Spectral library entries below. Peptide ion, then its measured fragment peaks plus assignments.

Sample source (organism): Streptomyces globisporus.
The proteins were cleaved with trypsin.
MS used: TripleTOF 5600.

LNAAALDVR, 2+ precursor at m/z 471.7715
86.10 72 Imm-L/I
115.09 4
120.08 5
157.14 3
158.09 8 y1-NH3
175.12 15
183.12 18
186.09 7
200.14 14 a2
203.10 4
211.11 25 b2-NH3
214.12 7 internal-AAA
228.13 86 b2
254.15 14
257.12 11 internal-NAA
257.16 6 y2-NH3
274.19 96 y2
281.16 5 b3-H2O
281.20 4
282.14 8 b3-NH3
299.17 31 b3
299.18 20
311.14 8
325.19 30
325.20 15
328.16 3 internal-NAAA
353.18 17 b4-NH3
369.27 4
370.21 7 b4
370.22 6
387.16 4
389.21 19 y3
389.23 7
396.24 3
415.23 4 y8++
424.21 4
424.24 4
441.25 9 b5
441.28 3
502.28 13
502.30 27 y4
502.34 4
513.33 3
572.37 3
572.39 3
573.29 3
573.33 95 y5
644.38 58 y6
644.40 30
715.35 5
715.39 68
715.42 100 y7
756.50 4
777.37 3
794.40 5
794.42 3
829.43 30
829.46 42 y8
829.50 4
840.42 4
924.51 8
924.55 10
1137.63 3
1284.62 3
Confidence: 0.99

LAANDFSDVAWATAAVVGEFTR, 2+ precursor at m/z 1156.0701
86.10 58 Imm-L/I
110.07 35
120.08 50 Imm-F
175.12 32
185.13 62 b2
201.13 21
257.20 30
276.17 21 y2
300.16 25
301.11 35
313.26 35
315.17 25 internal-ATAA
317.17 25
372.16 31
423.23 36 y3
423.25 21
450.20 22
485.22 22
565.30 23
601.23 30
609.28 35
609.30 74 y5
609.32 25
708.37 48 y6
708.38 33
771.32 23
807.43 27 y7
949.49 46
949.52 39 y9
949.53 24
1006.52 22
1050.51 20
1050.53 54
1050.56 55 y10
1050.57 47
1121.54 43
1121.59 97
1121.60 62 y11
1121.62 100
1132.51 49
1132.53 31
1132.56 22
1132.58 21
1229.62 21
1307.62 43
1307.64 94
1307.66 73
1307.67 50 y12
1307.70 65
1307.71 24
1307.73 28
1346.63 21
1378.66 62
1378.68 71
1378.70 89
1378.71 75 y13
1378.73 62
1378.74 56
1378.76 37
1477.73 32
1477.76 58
1477.78 25 y14
1477.80 32
1477.81 27
Confidence: 0.99

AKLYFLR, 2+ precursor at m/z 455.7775
72.08 11
84.08 13
86.10 26 Imm-L/I
110.07 14
120.09 3
129.10 87
136.08 5 Imm-Y
143.12 3
166.07 3
175.12 14
183.12 4
185.17 23
197.17 4
200.14 31 b2
213.16 7
223.11 2
227.18 3
231.13 2
251.15 2
270.18 7
277.15 2
277.16 5
295.21 3 b3-H2O
295.22 5
309.23 4
313.22 8 b3
315.19 2
377.20 4
418.24 5 y3-NH3
420.26 8 y6++
420.28 4
435.26 6
435.27 3 y3
435.28 9
463.74 15
476.28 2 b4
539.40 3
541.34 3
541.36 3
575.39 3
576.82 25
598.32 17
598.34 46 y4
598.36 10
598.38 4
633.34 3
711.36 3
711.40 53
711.42 100 y5
718.34 3
718.37 4
718.40 2
765.44 3
789.39 11
789.41 7
789.44 3
839.51 3 y6
926.48 8
1039.56 12
1152.69 7
1265.72 8
1265.76 7
1359.69 3
1435.75 2
Confidence: 0.90